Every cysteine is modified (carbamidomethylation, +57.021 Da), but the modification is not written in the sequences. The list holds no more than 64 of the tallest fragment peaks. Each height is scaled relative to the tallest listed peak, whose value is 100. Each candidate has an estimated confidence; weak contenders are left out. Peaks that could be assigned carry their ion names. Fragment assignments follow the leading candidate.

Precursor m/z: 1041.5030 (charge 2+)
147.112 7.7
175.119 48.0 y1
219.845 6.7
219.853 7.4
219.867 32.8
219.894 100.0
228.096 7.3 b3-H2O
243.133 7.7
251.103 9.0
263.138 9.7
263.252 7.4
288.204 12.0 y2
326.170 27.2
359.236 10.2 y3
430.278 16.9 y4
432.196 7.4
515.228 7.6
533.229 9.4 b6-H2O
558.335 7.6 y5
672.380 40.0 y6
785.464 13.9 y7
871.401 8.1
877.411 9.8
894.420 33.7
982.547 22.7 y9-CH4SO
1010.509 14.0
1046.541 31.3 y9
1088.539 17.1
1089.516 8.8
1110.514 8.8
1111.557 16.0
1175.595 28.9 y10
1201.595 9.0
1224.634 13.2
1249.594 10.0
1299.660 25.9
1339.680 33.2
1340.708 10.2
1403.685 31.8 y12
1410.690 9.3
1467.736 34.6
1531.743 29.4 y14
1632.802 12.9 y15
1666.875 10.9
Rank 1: GTSGFTGADLENM(+15.99)INQAALR
How sure: 0.99
Other contenders: n/a
Modifications: oxidation on M13
Elemental formula: C86H140N26O32S
Theoretical neutral mass: 2080.9848 Da
Precursor mass error: +3.2 ppm
Bonds covered: 12 of 19
Protein match: ATP-dependent zinc metalloprotease YME1L (YME1L, F3YDF1)
Residues: 501-520

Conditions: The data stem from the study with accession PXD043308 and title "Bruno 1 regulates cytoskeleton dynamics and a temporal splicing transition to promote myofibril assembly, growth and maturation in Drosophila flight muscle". The sample was prepared from Drosophila melanogaster. The sample: material: flight muscle. Proteolysis: trypsin. Precursors were fragmented using HCD; instrument: Q Exactive HF.